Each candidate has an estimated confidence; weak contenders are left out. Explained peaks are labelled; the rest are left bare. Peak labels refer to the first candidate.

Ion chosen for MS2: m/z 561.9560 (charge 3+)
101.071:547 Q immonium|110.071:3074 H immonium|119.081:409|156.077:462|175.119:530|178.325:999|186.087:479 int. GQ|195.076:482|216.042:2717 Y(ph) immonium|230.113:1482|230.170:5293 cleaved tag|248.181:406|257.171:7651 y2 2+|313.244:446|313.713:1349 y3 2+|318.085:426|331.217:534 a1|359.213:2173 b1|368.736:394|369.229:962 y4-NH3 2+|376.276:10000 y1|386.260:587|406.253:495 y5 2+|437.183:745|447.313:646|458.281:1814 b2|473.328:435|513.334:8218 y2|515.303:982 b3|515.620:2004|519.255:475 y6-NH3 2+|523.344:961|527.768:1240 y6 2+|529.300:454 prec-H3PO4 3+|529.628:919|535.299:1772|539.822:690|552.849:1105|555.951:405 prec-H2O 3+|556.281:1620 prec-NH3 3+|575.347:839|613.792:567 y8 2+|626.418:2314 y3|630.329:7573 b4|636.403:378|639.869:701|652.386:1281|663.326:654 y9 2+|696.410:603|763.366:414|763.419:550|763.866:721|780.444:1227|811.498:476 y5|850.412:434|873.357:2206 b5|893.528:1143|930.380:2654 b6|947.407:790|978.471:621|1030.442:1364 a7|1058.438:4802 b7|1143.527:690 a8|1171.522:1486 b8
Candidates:
1. [+229.1629]-EVGDY[+79.9663]GQLHK[+229.1629] | 99%
PTMs: a TMT 6/10/11-plex tag on the N-terminus, phosphorylation on Y5 and a TMT 6/10/11-plex tag on K10
Calculated mass: 1682.8435 Da
Precursor mass error: +1.6 ppm
Explained intensity: 75%
Backbone bonds with an ion: 9 of 9
Protein match: Tyrosine-protein kinase JAK2 (Jak2, Q62120)
Residues: 566-575
Residues whose order the peaks leave open: none

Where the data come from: Sample source (organism): Mus musculus. Recorded for this sample: strain: C57BL/6J; material: quadriceps muscle; extract: TiO2 phosphopeptide enrichment (acetyl-lysine flow-through); sex: male; mixed groups: young, aged, aged + Corylin, pooled reference. enzyme=trypsin. The measurements were made on Orbitrap Fusion Lumos.